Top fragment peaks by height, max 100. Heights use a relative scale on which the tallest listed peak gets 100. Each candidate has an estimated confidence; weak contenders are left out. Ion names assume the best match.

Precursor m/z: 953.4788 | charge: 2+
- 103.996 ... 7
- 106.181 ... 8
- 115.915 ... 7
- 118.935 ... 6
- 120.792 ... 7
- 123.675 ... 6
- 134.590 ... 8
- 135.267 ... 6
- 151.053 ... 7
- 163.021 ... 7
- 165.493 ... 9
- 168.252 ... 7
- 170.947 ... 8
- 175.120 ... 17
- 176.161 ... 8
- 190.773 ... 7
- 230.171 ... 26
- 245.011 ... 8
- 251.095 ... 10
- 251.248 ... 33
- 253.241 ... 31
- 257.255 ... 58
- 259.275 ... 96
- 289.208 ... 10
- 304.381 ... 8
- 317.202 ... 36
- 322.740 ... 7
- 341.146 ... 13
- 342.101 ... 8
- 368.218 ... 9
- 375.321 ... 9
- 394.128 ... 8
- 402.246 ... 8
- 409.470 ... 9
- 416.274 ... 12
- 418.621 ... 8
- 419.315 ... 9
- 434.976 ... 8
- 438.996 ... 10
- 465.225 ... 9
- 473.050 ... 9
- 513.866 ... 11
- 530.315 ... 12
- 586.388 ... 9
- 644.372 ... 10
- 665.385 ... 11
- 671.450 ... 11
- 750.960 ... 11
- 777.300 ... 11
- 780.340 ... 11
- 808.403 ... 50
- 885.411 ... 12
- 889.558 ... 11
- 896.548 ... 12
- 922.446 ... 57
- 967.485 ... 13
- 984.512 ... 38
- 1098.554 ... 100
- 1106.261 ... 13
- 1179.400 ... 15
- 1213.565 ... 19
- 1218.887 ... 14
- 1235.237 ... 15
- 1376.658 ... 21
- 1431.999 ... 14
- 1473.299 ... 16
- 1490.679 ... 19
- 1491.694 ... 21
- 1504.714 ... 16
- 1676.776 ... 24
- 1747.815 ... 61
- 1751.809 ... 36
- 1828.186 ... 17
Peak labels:
m/z 175.12: y1
m/z 402.25: y3
m/z 644.37: y5
m/z 984.51: y8
m/z 1098.55: y9
m/z 1490.68: y12
m/z 317.20: b1
m/z 416.27: b2
m/z 530.32: b3
m/z 808.40: b5
m/z 922.45: b6
m/z 1504.71: b11
m/z 967.49: y8-NH3
m/z 289.21: a1
m/z 341.15: internal PNE
m/z 230.17: cleaved tag
m/z 1491.69: y12 isotope
What it could be: {"(tmt)-SVNYDNPNELEVQR": "99%"}
Modifications: a TMT 6/10/11-plex tag on the N-terminus; Formula: C78[13C]4H129N22[15N]O29; Calculated monoisotopic mass: 1904.9431 Da; Mass error: -0.0 ppm; Share of listed intensity explained: 35%; Cleavages seen: 8 of 13; Precursor neutral mass: 1904.943 Da

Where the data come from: Organism of origin: Mytilus galloprovincialis. Protein digestion was performed with trypsin. For these measurements the instrument was LTQ Orbitrap Elite.